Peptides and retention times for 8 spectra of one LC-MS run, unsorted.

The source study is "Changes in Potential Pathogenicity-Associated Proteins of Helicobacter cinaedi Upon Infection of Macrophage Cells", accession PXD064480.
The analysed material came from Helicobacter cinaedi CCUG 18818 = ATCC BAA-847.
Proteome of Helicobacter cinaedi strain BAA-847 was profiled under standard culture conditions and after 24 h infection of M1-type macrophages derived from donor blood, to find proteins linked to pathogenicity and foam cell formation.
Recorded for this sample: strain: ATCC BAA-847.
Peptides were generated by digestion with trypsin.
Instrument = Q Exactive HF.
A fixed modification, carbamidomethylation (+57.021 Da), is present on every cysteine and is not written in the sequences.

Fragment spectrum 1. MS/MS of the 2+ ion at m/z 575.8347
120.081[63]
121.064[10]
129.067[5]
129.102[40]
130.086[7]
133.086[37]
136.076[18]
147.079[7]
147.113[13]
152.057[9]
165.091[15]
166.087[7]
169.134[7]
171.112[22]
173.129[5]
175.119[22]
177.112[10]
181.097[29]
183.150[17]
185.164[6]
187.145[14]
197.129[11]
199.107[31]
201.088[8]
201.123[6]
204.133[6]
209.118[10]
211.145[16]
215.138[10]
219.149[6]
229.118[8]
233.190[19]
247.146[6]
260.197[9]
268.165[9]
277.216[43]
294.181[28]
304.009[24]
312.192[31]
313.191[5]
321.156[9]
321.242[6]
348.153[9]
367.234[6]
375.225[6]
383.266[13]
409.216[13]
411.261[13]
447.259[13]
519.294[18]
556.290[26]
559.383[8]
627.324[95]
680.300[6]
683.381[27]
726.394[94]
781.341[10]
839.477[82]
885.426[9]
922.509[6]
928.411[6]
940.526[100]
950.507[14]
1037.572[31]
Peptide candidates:
- IPTLVAFAYR (99%)
Peak assignments:
120.081[63] Imm-F
121.064[10] ?
129.067[5] ?
129.102[40] ?
130.086[7] ?
133.086[37] ?
136.076[18] Imm-Y
147.079[7] ?
147.113[13] ?
152.057[9] ?
165.091[15] ?
166.087[7] ?
169.134[7] ?
171.112[22] internal-VA
173.129[5] ?
175.119[22] y1
177.112[10] ?
181.097[29] internal-PT-18
183.150[17] a2
185.164[6] ?
187.145[14] internal-TL-28
197.129[11] internal-TL-18
199.107[31] internal-PT
201.088[8] ?
201.123[6] ?
204.133[6] ?
209.118[10] ?
211.145[16] b2
215.138[10] internal-TL
219.149[6] ?
229.118[8] ?
233.190[19] ?
247.146[6] ?
260.197[9] ?
268.165[9] ?
277.216[43] ?
294.181[28] b3-18
304.009[24] ?
312.192[31] b3
313.191[5] ?
321.156[9] y2-17
321.242[6] ?
348.153[9] ?
367.234[6] ?
375.225[6] ?
383.266[13] ?
409.216[13] y3
411.261[13] internal-PTLV
447.259[13] ?
519.294[18] y9^2
556.290[26] y4
559.383[8] ?
627.324[95] y5
680.300[6] ?
683.381[27] ?
726.394[94] y6
781.341[10] ?
839.477[82] y7
885.426[9] ?
922.509[6] y8-18
928.411[6] ?
940.526[100] y8
950.507[14] ?
1037.572[31] y9
Retention time: 108.9 min

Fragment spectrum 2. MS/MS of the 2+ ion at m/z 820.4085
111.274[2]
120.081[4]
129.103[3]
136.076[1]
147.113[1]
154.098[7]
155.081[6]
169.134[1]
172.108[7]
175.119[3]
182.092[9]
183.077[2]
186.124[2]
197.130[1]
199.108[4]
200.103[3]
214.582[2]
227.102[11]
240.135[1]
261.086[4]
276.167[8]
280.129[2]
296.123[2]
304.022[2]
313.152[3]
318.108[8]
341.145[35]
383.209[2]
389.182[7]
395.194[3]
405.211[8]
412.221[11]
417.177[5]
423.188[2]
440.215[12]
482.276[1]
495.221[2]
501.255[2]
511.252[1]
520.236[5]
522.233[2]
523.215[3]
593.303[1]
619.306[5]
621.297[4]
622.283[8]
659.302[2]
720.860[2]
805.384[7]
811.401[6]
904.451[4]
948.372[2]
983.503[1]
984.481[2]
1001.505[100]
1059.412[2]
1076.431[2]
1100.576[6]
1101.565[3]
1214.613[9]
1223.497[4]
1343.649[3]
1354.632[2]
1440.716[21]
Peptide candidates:
- QAPENVPVWVDETR (99%)
Peak assignments:
111.274[2] ?
120.081[4] ?
129.103[3] ?
136.076[1] ?
147.113[1] ?
154.098[7] ?
155.081[6] ?
169.134[1] internal-VP-28
172.108[7] a2
175.119[3] y1
182.092[9] b2-18
183.077[2] b2-17
186.124[2] ?
197.130[1] internal-VP
199.108[4] internal-PE-28
200.103[3] b2
214.582[2] ?
227.102[11] internal-PE
240.135[1] ?
261.086[4] ?
276.167[8] y2
280.129[2] b3-17
296.123[2] ?
304.022[2] ?
313.152[3] ?
318.108[8] ?
341.145[35] internal-PEN
383.209[2] internal-PVW
389.182[7] ?
395.194[3] ?
405.211[8] y3
412.221[11] ?
417.177[5] ?
423.188[2] ?
440.215[12] internal-PENV
482.276[1] internal-VPVW
495.221[2] ?
501.255[2] y8^2
511.252[1] ?
520.236[5] y4
522.233[2] b5-18
523.215[3] b5-17
593.303[1] ?
619.306[5] y5
621.297[4] b6-18
622.283[8] b6-17
659.302[2] ?
720.860[2] y12^2
805.384[7] y6
811.401[6] p-18^2
904.451[4] y7
948.372[2] ?
983.503[1] y8-18
984.481[2] y8-17
1001.505[100] y8
1059.412[2] ?
1076.431[2] ?
1100.576[6] y9
1101.565[3] ?
1214.613[9] y10
1223.497[4] ?
1343.649[3] y11
1354.632[2] ?
1440.716[21] y12
Retention time: 87.3 min

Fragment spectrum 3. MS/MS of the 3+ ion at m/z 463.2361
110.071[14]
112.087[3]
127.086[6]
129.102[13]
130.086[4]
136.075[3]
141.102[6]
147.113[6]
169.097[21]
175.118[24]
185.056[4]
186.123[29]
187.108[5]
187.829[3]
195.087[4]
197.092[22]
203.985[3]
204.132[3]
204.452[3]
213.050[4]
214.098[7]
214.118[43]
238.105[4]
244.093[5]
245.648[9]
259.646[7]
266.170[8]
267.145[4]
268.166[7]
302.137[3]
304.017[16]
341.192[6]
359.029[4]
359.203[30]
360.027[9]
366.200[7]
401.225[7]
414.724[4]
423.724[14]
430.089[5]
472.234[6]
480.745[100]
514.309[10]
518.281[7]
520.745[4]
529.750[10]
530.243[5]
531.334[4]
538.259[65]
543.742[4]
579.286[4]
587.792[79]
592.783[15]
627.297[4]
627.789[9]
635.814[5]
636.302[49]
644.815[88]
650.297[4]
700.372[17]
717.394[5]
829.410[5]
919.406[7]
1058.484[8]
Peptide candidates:
- VNVDNEGELSRR (99%)
Peak assignments:
110.071[14] ?
112.087[3] Imm-R-17
127.086[6] ?
129.102[13] ?
130.086[4] ?
136.075[3] ?
141.102[6] ?
147.113[6] ?
169.097[21] ?
175.118[24] y1
185.056[4] ?
186.123[29] a2
187.108[5] ?
187.829[3] ?
195.087[4] ?
197.092[22] b2-17
203.985[3] ?
204.132[3] ?
204.452[3] ?
213.050[4] ?
214.098[7] ?
214.118[43] b2
238.105[4] ?
244.093[5] internal-NE
245.648[9] ?
259.646[7] ?
266.170[8] y4^2
267.145[4] ?
268.166[7] ?
302.137[3] ?
304.017[16] ?
341.192[6] ?
359.029[4] ?
359.203[30] y6^2
360.027[9] ?
366.200[7] ?
401.225[7] y3-17
414.724[4] ?
423.724[14] y7^2
430.089[5] ?
472.234[6] y8-17^2
480.745[100] y8^2
514.309[10] y4-17
518.281[7] ?
520.745[4] ?
529.750[10] y9-17^2
530.243[5] ?
531.334[4] y4
538.259[65] y9^2
543.742[4] ?
579.286[4] ?
587.792[79] y10^2
592.783[15] ?
627.297[4] ?
627.789[9] ?
635.814[5] y11-18^2
636.302[49] y11-17^2
644.815[88] y11^2
650.297[4] ?
700.372[17] y6-17
717.394[5] y6
829.410[5] y7-17
919.406[7] ?
1058.484[8] y9-17
Retention time: 36.1 min

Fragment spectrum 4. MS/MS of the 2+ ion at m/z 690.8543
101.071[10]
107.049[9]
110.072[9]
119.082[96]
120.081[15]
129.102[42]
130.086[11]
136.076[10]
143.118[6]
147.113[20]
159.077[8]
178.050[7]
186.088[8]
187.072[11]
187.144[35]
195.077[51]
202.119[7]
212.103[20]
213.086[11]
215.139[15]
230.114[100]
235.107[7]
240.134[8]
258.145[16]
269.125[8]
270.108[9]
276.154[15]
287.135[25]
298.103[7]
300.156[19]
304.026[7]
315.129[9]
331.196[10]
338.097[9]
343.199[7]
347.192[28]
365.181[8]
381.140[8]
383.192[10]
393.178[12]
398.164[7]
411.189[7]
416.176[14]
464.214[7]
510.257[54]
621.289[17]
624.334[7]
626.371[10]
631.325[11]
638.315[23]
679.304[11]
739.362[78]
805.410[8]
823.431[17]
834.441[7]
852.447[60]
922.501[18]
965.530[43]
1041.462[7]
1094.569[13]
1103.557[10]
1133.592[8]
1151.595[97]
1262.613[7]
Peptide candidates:
- TQGELLTQYAEK (99%)
Peak assignments:
101.071[10] Imm-Q
107.049[9] ?
110.072[9] ?
119.082[96] ?
120.081[15] ?
129.102[42] y1-18
130.086[11] y1-17
136.076[10] Imm-Y
143.118[6] ?
147.113[20] y1
159.077[8] internal-GE-28
178.050[7] ?
186.088[8] internal-QG
187.072[11] internal-GE
187.144[35] internal-LT-28
195.077[51] ?
202.119[7] a2
212.103[20] b2-18
213.086[11] b2-17
215.139[15] internal-LT
230.114[100] b2
235.107[7] internal-YA
240.134[8] ?
258.145[16] y2-18
269.125[8] b3-18
270.108[9] b3-17
276.154[15] y2
287.135[25] b3
298.103[7] ?
300.156[19] internal-GEL
304.026[7] ?
315.129[9] internal-QGE
331.196[10] ?
338.097[9] ?
343.199[7] internal-LTQ
347.192[28] y3
365.181[8] ?
381.140[8] ?
383.192[10] ?
393.178[12] internal-TQY
398.164[7] b4-18
411.189[7] ?
416.176[14] b4
464.214[7] internal-TQYA
510.257[54] y4
621.289[17] y5-17
624.334[7] b6-18
626.371[10] ?
631.325[11] y11-18^2
638.315[23] y5
679.304[11] ?
739.362[78] y6
805.410[8] ?
823.431[17] ?
834.441[7] y7-18
852.447[60] y7
922.501[18] ?
965.530[43] y8
1041.462[7] ?
1094.569[13] y9
1103.557[10] ?
1133.592[8] y10-18
1151.595[97] y10
1262.613[7] ?
Retention time: 66.0 min

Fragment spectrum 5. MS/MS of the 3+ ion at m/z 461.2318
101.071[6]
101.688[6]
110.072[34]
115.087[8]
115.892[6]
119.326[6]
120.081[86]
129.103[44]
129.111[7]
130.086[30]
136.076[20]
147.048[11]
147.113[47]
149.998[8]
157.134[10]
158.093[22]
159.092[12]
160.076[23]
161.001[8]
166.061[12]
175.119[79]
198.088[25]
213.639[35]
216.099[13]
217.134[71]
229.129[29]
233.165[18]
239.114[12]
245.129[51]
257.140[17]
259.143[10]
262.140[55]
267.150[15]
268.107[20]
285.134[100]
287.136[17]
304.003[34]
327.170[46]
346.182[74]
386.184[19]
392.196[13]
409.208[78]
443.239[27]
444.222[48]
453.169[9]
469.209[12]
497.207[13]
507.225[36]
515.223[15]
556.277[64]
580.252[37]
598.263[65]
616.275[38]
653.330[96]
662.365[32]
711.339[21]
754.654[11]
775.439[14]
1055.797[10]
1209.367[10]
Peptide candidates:
- FHTETLPFFDK (99%)
Peak assignments:
101.071[6] ?
101.688[6] ?
110.072[34] Imm-H
115.087[8] ?
115.892[6] ?
119.326[6] ?
120.081[86] Imm-F
129.103[44] y1-18
129.111[7] ?
130.086[30] y1-17
136.076[20] ?
147.048[11] ?
147.113[47] y1
149.998[8] ?
157.134[10] ?
158.093[22] ?
159.092[12] ?
160.076[23] ?
161.001[8] ?
166.061[12] ?
175.119[79] ?
198.088[25] ?
213.639[35] ?
216.099[13] ?
217.134[71] internal-PF-28
229.129[29] ?
233.165[18] ?
239.114[12] internal-HT
245.129[51] internal-PF
257.140[17] a2
259.143[10] ?
262.140[55] y2
267.150[15] ?
268.107[20] ?
285.134[100] b2
287.136[17] ?
304.003[34] ?
327.170[46] y5^2
346.182[74] ?
386.184[19] b3
392.196[13] internal-PFF
409.208[78] y3
443.239[27] ?
444.222[48] ?
453.169[9] ?
469.209[12] ?
497.207[13] ?
507.225[36] internal-PFFD
515.223[15] b4
556.277[64] y4
580.252[37] ?
598.263[65] b5-18
616.275[38] b5
653.330[96] y5
662.365[32] ?
711.339[21] b6-18
754.654[11] ?
775.439[14] ?
1055.797[10] ?
1209.367[10] ?
Retention time: 92.9 min

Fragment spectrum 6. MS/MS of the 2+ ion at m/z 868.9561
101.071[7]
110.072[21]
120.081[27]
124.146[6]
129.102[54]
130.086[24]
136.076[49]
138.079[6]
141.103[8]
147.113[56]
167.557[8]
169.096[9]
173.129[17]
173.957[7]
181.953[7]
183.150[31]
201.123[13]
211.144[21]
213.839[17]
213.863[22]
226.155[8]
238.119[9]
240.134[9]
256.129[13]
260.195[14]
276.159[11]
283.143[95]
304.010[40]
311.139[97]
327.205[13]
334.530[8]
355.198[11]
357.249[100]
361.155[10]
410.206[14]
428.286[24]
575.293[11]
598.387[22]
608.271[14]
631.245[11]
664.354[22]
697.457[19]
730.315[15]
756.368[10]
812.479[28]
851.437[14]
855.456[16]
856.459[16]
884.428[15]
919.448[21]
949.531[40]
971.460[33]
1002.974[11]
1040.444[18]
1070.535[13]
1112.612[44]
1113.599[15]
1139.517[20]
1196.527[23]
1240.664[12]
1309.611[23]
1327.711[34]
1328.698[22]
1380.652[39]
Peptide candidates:
- YFVSQYHDVGLAPLK (99%)
Peak assignments:
101.071[7] Imm-Q
110.072[21] Imm-H
120.081[27] Imm-F
124.146[6] ?
129.102[54] y1-18
130.086[24] y1-17
136.076[49] Imm-Y
138.079[6] ?
141.103[8] internal-AP-28
147.113[56] y1
167.557[8] ?
169.096[9] internal-AP
173.129[17] ?
173.957[7] ?
181.953[7] ?
183.150[31] internal-PL-28
201.123[13] ?
211.144[21] internal-PL
213.839[17] ?
213.863[22] ?
226.155[8] ?
238.119[9] ?
240.134[9] ?
256.129[13] ?
260.195[14] y2
276.159[11] ?
283.143[95] a2
304.010[40] ?
311.139[97] b2
327.205[13] ?
334.530[8] ?
355.198[11] ?
357.249[100] y3
361.155[10] ?
410.206[14] b3
428.286[24] y4
575.293[11] ?
598.387[22] y6
608.271[14] b5-17
631.245[11] ?
664.354[22] y12^2
697.457[19] y7
730.315[15] ?
756.368[10] ?
812.479[28] y8
851.437[14] ?
855.456[16] ?
856.459[16] ?
884.428[15] ?
919.448[21] ?
949.531[40] y9
971.460[33] ?
1002.974[11] ?
1040.444[18] b8
1070.535[13] ?
1112.612[44] y10
1113.599[15] ?
1139.517[20] b9
1196.527[23] b10
1240.664[12] y11
1309.611[23] b11
1327.711[34] y12
1328.698[22] ?
1380.652[39] b12
Retention time: 87.7 min

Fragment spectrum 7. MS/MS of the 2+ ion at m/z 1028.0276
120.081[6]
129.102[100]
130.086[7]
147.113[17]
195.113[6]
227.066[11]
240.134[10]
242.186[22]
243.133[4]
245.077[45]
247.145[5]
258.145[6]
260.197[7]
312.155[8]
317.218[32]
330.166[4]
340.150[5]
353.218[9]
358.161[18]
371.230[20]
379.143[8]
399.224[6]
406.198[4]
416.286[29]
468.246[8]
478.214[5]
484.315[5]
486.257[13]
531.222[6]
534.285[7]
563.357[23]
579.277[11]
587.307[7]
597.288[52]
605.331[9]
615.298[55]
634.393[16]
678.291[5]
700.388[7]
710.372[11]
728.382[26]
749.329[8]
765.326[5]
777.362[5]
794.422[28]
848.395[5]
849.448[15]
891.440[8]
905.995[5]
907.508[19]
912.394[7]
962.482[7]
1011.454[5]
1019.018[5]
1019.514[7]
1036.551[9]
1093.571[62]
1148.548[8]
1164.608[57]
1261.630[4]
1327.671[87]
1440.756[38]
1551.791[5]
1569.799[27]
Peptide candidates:
- EDIKEIYAGEICAFVGLK (99%)
Peak assignments:
120.081[6] Imm-F
129.102[100] y1-18
130.086[7] y1-17
147.113[17] y1
195.113[6] ?
227.066[11] b2-18
240.134[10] internal-KE-18
242.186[22] y2-18
243.133[4] internal-EI
245.077[45] b2
247.145[5] internal-FV
258.145[6] internal-KE
260.197[7] y2
312.155[8] ?
317.218[32] y3
330.166[4] a3
340.150[5] b3-18
353.218[9] internal-IKE-18
358.161[18] b3
371.230[20] internal-IKE
379.143[8] internal-CAF
399.224[6] ?
406.198[4] internal-EIY
416.286[29] y4
468.246[8] b4-18
478.214[5] internal-CAFV
484.315[5] internal-IKEI
486.257[13] b4
531.222[6] ?
534.285[7] ?
563.357[23] y5
579.277[11] ?
587.307[7] a5
597.288[52] b5-18
605.331[9] ?
615.298[55] b5
634.393[16] y6
678.291[5] ?
700.388[7] a6
710.372[11] b6-18
728.382[26] b6
749.329[8] ?
765.326[5] ?
777.362[5] ?
794.422[28] y7
848.395[5] ?
849.448[15] y15^2
891.440[8] b7
905.995[5] y16^2
907.508[19] y8
912.394[7] ?
962.482[7] b8
1011.454[5] ?
1019.018[5] p-18^2
1019.514[7] b9
1036.551[9] y9
1093.571[62] y10
1148.548[8] b10
1164.608[57] y11
1261.630[4] b11
1327.671[87] y12
1440.756[38] y13
1551.791[5] y14-18
1569.799[27] y14
Retention time: 116.8 min

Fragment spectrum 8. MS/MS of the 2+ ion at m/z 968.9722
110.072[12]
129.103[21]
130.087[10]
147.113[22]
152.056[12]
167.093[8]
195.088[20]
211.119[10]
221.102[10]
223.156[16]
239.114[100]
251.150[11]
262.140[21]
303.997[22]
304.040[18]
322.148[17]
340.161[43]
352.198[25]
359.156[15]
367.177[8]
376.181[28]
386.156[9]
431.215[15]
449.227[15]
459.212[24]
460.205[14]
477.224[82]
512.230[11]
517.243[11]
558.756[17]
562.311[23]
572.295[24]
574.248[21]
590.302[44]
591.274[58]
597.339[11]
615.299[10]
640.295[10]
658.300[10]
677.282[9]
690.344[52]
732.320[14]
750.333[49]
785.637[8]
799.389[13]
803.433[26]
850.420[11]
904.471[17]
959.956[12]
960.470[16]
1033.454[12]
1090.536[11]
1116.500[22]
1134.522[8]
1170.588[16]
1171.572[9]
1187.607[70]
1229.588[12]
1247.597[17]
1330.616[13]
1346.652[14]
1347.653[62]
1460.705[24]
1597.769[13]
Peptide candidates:
- THTHICPWTIVNTNDK (99%)
Peak assignments:
110.072[12] Imm-H
129.103[21] y1-18
130.087[10] y1-17
147.113[22] y1
152.056[12] ?
167.093[8] ?
195.088[20] ?
211.119[10] a2
221.102[10] b2-18
223.156[16] internal-HI-28
239.114[100] b2
251.150[11] internal-HI
262.140[21] y2
303.997[22] ?
304.040[18] ?
322.148[17] b3-18
340.161[43] b3
352.198[25] internal-THI
359.156[15] y3-17
367.177[8] ?
376.181[28] y3
386.156[9] ?
431.215[15] ?
449.227[15] a4
459.212[24] b4-18
460.205[14] y4-17
477.224[82] b4
512.230[11] internal-THIC
517.243[11] b8^2
558.756[17] b9-18^2
562.311[23] a5
572.295[24] b5-18
574.248[21] y5-17
590.302[44] b5
591.274[58] y5
597.339[11] internal-PWTIV
615.299[10] b10-18^2
640.295[10] ?
658.300[10] ?
677.282[9] ?
690.344[52] y6
732.320[14] b6-18
750.333[49] b6
785.637[8] ?
799.389[13] y13^2
803.433[26] y7
850.420[11] ?
904.471[17] y8
959.956[12] p-18^2
960.470[16] p-17^2
1033.454[12] b8
1090.536[11] y9
1116.500[22] b9-18
1134.522[8] b9
1170.588[16] y10-17
1171.572[9] ?
1187.607[70] y10
1229.588[12] b10-18
1247.597[17] b10
1330.616[13] y11-17
1346.652[14] b11
1347.653[62] y11
1460.705[24] b12
1597.769[13] y13
Retention time: 65.7 min